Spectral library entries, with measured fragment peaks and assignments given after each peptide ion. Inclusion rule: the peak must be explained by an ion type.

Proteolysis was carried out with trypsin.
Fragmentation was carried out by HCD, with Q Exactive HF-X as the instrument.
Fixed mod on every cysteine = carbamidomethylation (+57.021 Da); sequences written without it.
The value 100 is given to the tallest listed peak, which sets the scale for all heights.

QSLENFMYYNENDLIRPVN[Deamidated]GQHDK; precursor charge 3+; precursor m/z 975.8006
[1038.507:100] [y(17)^2+] / [969.800:94] [prec-H2O^3+] / [1104.031:88] [y(18)^2+] / [584.288:87] [y(5)] / [956.977:79] [y(16)^2+] / [702.320:75] [b(6)-NH3] / [1234.587:46] [y(20)^2+] / [875.440:44] [y(15)^2+]
[1177.570:44] [y(19)^2+] / [216.101:37] [b(2)] / [699.314:37] [y(6)] / [555.248:32] [b(5)-NH3] / [136.078:30] [immonium Y] / [1299.105:27] [y(21)^2+] / [311.176:27] [b(3)-H2O] / [198.090:23] [b(2)-H2O]
[101.073:20] [a(1)] / [147.114:20] [y(1)] / [399.203:19] [y(3)] / [129.104:19] [y(1)-H2O] / [458.231:19] [b(4)] / [1095.515:18] [y(18)-NH3^2+] / [244.095:18] [int(EN)]
Conf.: 98%

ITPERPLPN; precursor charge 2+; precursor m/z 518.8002
[822.457:100] [y(7)] / [411.733:68] [y(7)^2+] / [230.117:59] [y(2)] / [187.147:56] [a(2)] / [593.349:42] [int(PERPL)] / [215.142:42] [b(2)] / [805.430:16] [y(7)-NH3] / [383.209:12] [int(PER)]
[213.090:11] [y(2)-NH3] / [112.089:11] [immonium R-NH3] / [725.405:10] [y(6)] / [102.057:9] [immonium E] / [596.357:7] [y(5)] / [197.132:6] [b(2)-H2O]
Conf.: 95%